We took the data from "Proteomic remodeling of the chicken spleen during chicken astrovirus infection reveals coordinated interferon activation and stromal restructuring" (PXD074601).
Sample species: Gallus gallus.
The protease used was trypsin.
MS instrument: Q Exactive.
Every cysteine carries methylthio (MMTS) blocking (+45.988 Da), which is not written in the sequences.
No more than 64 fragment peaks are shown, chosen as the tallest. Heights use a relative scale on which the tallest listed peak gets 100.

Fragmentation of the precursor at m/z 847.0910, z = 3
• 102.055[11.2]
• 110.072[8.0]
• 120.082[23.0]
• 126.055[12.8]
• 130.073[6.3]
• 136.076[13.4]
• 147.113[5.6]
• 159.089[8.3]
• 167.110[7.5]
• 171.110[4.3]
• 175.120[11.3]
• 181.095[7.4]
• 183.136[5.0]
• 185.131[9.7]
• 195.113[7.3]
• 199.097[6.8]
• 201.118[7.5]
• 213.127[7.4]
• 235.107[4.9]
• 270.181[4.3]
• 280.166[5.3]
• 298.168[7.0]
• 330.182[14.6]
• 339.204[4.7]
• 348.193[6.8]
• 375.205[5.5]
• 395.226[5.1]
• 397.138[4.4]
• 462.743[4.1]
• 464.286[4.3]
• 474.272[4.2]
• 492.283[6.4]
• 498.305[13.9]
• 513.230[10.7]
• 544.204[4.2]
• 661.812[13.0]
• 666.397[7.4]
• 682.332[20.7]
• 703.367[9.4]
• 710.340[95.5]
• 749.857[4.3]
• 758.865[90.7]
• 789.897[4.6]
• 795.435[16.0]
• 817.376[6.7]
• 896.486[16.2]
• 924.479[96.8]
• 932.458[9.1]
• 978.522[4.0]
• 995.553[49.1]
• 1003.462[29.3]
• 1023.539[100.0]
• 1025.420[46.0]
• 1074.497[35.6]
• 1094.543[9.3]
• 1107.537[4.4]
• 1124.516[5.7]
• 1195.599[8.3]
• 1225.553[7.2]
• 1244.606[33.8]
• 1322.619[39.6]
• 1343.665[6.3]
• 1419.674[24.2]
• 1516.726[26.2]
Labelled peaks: E immonium at 102.055, Y immonium at 136.076, y1 at 175.120, b3(2+) at 185.131, int(PP) at 195.113, int(PPTV) at 395.226, b8(2+) at 462.743, int(PPPTV) at 492.283, b4 at 498.305, y8(2+) at 513.230, y11(2+) at 661.812, b6 at 666.397, y5 at 682.332, y12(2+) at 710.340, y13-H2O(2+) at 749.857, y13(2+) at 758.865, b7 at 795.435, a8 at 896.486, b8 at 924.479, a9 at 995.553, b9 at 1023.539, y9 at 1124.516, y10 at 1225.553, y11 at 1322.619, y12 at 1419.674, y13 at 1516.726
Match: RVIEPAEEVPPPTVPMDYSWAR (99%)
PTMs: none; Formula: C115H175N29O34S; Calculated monoisotopic mass: 2538.2577 Da; Mass error: -2.6 ppm; Backbone bonds with an ion: 13 of 21; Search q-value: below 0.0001; Residues the ladder does not order: R1-I3, P5-A6, P15-D17, Y18-A21